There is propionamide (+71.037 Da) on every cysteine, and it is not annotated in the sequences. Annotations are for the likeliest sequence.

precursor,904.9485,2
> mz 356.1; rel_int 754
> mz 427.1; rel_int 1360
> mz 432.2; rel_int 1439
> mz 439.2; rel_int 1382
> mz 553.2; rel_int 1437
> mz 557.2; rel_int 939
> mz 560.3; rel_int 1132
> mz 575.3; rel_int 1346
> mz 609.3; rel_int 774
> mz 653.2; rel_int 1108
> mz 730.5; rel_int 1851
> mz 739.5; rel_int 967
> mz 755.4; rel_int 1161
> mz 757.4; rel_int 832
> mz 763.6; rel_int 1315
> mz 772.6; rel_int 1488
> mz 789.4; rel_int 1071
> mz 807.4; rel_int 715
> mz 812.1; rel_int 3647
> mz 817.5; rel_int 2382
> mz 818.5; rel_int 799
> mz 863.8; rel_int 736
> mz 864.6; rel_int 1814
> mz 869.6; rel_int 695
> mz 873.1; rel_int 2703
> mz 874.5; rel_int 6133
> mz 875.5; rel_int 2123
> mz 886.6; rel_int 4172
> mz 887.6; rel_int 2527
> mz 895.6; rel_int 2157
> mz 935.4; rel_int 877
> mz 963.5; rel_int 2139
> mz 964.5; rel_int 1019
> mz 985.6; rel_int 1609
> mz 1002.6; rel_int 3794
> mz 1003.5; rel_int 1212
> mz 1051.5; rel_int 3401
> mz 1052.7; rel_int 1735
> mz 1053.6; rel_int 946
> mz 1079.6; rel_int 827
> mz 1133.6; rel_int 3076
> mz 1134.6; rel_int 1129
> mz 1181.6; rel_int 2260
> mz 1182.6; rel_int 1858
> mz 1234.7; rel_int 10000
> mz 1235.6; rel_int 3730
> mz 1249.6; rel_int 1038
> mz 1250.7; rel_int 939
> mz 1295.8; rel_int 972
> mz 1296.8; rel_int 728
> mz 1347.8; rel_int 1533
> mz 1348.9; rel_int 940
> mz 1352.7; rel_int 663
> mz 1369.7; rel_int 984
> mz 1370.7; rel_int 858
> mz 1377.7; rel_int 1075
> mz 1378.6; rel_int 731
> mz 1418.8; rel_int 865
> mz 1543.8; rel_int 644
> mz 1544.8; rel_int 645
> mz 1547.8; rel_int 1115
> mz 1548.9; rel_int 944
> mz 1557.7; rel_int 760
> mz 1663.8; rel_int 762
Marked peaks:
* 432.2 = y4
* 560.3 = y5
* 730.5 = y7
* 817.5 = y8
* 874.5 = y9
* 1002.6 = y10
* 1133.6 = y11
* 1234.7 = y12
* 1347.8 = y13
* 1418.8 = y14
* 812.1 = y16²⁺
* 575.3 = b6
* 807.4 = b8
* 935.4 = b9
* 1079.6 = b11
* 1249.6 = b13
* 1377.7 = b14
* 1547.8 = b16
* 985.6 = y10-NH3
* 557.2 = b6-H2O
* 789.4 = b8-H2O
* 1051.5 = a11
* 818.5 = y8 M+1
* 875.5 = y9 M+1
* 1003.5 = y10 M+1
* 1134.6 = y11 M+1
* 1235.6 = y12 M+1
* 1250.7 = b13 M+1
* 1348.9 = y13 M+1
* 1378.6 = b14 M+1
* 1548.9 = b16 M+1
Likeliest peptide: SVGM[Oxidation]AITMQGSGIQGLDK
ID confidence: 0.99
Modifications: oxidation on M4
Chemical formula: C74H129N21O27S2
Monoisotopic mass: 1807.8808 Da
Precursor error: +0.9 ppm
Intensity explained: 58%
Cleavages seen: 12 of 17
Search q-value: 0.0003
Source protein: Xanthine dehydrogenase subunit XdhD,molybdopterin-binding (XdhD, Q188G6)
Taxon: Clostridioides difficile
Measured neutral mass: 1807.882 Da
Residues whose order the peaks leave open: S1-V2, G3-M4, G12-I13, G15-L16, D17-K18

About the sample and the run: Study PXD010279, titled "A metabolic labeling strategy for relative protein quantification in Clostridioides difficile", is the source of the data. The sample was taken from Clostridioides difficile 630. Cytosolic protein from sonicated cells, 14N sample mixed 1:1 with 15N heavy standard, SDS-PAGE with 10 gel slices, in-gel trypsin digestion, iRT peptides; nanoLC C18 80 min gradient, LTQ Orbitrap Velos Pro, top-20 DDA. Experimental condition: strain: 630Δerm; material: cells; extract: cytosolic protein fraction; medium: brain heart infusion (BHI) complex medium; time: late exponential phase; internal standard: 15N-labelled cells grown on 15N-CDCM. Protease used: trypsin. Instrument used: LTQ Orbitrap Velos. Fragmentation used: CID. MS2 resolution: low (0.5 m/z tolerance).